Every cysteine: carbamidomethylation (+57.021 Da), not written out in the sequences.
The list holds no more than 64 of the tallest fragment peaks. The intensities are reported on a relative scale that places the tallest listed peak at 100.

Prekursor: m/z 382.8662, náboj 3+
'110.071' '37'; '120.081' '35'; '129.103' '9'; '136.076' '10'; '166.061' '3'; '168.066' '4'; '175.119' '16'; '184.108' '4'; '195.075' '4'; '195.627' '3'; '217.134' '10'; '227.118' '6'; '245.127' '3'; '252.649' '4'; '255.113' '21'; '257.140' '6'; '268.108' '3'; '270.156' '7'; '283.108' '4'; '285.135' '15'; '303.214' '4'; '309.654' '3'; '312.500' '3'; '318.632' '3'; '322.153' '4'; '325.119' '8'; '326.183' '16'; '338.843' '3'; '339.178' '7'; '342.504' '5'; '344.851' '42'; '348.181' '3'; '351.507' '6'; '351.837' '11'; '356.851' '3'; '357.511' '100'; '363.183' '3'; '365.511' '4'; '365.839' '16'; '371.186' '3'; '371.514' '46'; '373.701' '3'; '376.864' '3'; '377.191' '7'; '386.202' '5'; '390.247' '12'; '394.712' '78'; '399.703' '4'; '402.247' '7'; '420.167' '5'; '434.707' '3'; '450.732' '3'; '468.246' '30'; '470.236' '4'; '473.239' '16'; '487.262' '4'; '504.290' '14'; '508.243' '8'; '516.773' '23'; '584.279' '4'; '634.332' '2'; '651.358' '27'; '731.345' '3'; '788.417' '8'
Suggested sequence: NPFHFNSKR
Conf.: very strong, 99%
Next best: none found
Elemental formula: C52H75N17O13
Explained intensity: 54%
Observed mass: 1145.577 Da
Order not fixed by the main ion series: none
Ion assignments:
imm. H: 110.071
imm. F: 120.081
y1+: 175.119
a2+: 184.108
b2-NH3+: 195.075
y3++: 195.627
int PF-CO: 217.134
int PF: 245.127
y4++: 252.649
int FH-CO: 257.140
int FH: 285.135
y2+: 303.214
y7+++: 312.500
b5++: 322.153
y5++: 326.183
y8+++: 344.851
precursor-H2O+++: 376.864
precursor-NH3+++: 377.191
y6-NH3++: 386.202
y3+: 390.247
y6++: 394.712
y7++: 468.246
y4-NH3+: 487.262
y4+: 504.290
y8++: 516.773
y5-NH3+: 634.332
y5+: 651.358
y6+: 788.417

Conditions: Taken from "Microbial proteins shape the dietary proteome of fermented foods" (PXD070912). Metaproteomic survey of 17 fermented foods, each analysed in triplicate, to measure how much microbial protein contributes to the food proteome. This subset holds three tempeh runs. The digesting enzyme was trypsin. The instrument in this experiment was Orbitrap Exploris 480; ions were fragmented by HCD.